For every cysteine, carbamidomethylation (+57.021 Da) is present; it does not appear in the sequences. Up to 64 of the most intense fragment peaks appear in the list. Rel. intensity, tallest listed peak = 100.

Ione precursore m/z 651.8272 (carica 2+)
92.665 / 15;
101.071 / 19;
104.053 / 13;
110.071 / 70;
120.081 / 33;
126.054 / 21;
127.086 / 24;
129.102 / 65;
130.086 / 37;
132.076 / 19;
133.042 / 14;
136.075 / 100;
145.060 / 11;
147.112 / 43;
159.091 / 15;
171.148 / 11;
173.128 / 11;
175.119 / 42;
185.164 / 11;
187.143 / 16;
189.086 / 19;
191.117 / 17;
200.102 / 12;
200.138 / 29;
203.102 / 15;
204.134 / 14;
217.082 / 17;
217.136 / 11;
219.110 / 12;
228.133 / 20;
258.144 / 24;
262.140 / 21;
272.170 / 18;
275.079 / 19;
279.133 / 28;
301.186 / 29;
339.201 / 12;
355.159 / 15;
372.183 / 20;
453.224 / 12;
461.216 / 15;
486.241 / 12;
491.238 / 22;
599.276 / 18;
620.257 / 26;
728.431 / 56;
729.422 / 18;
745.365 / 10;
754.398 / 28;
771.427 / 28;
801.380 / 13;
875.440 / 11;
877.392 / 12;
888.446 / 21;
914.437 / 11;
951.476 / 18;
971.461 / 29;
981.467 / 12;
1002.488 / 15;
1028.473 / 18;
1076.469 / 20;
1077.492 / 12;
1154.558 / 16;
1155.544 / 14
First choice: SGINCPIQK(carb)DK
Conf.: 0.85
PTMs: carbamylation on K9
Intensity explained: 25%
Cleavages seen: 6 of 10
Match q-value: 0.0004
Precursor neutral mass: 1301.640 Da
Fragment assignments: 147.11 (y1), 262.14 (y2), 771.43 (y6), 145.06 (b2), 258.14 (b3), 372.18 (b4), 129.10 (y1-18), 130.09 (y1-17), 754.40 (y6-17), 914.44 (y7-17), 1028.47 (y8-17), 355.16 (b4-17), 101.07 (imm(Q)), 133.04 (imm(C(cam)))

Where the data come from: The sample was sourced from Homo sapiens. Experimental condition: material: saliva. Cleavage enzyme: trypsin. Which instrument and fragmentation? Q Exactive and HCD.